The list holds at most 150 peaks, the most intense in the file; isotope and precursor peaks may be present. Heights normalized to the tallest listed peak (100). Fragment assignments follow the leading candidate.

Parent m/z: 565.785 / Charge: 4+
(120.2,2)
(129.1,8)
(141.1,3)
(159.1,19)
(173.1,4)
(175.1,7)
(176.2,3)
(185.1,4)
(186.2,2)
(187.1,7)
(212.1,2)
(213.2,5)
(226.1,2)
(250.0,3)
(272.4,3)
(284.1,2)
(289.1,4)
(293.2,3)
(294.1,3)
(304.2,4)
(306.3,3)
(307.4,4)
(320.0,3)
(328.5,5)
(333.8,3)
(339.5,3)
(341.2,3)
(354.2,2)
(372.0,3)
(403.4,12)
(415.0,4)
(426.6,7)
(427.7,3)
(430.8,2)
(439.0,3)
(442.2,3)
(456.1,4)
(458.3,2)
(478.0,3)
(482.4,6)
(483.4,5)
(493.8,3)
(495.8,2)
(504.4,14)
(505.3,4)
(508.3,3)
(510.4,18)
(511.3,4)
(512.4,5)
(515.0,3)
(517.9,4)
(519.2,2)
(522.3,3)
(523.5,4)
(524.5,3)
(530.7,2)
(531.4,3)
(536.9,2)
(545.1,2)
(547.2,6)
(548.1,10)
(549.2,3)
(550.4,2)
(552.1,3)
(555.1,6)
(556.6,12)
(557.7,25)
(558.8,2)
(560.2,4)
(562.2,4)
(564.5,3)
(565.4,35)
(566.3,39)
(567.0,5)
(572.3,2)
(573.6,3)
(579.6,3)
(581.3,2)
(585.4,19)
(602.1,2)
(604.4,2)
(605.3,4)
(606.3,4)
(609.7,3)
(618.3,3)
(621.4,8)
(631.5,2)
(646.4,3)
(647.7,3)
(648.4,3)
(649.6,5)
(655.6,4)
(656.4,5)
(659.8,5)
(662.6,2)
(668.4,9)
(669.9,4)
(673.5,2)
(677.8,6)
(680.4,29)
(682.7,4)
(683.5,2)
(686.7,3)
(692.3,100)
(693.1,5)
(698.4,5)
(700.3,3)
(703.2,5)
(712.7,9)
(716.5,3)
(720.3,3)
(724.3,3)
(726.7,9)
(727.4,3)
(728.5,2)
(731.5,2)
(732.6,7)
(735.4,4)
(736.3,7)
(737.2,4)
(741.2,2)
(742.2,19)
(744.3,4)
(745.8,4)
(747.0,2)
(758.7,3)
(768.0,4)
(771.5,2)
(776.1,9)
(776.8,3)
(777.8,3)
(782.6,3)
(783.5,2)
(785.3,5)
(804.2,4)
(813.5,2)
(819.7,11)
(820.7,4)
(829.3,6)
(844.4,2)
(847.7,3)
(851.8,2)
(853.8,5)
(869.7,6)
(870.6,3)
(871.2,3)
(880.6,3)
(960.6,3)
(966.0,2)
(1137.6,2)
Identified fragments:
y1 +R 175.1
y2 +E 304.2
y3 +V 403.4
y4 +T 504.4
y11 1137.6
b2 +DA 187.1
b15-H2O^2 776.1
b16-H2O^2 819.7
a2 159.1
y6 or y19^3 692.3
y4 13C 505.3
Candidate: DAPDRVVVDRSPSSSSTTVER [99%]
Mods: none | Monoisotopic mass: 2259.1091 Da | Backbone bonds with an ion: 6 of 20 | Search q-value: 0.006 | Precursor neutral mass: 2259.111 Da

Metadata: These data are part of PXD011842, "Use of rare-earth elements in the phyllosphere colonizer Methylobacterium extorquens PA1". Sample source (organism): Methylorubrum extorquens PA1. The sample: strain: PA1; material: bacterial cells; setting: in planta (Arabidopsis thaliana phyllosphere). Digestion enzyme: trypsin. Spectra were recorded on Orbitrap Fusion using HCD fragmentation. The fragment scans are low resolution (about ±0.5 m/z).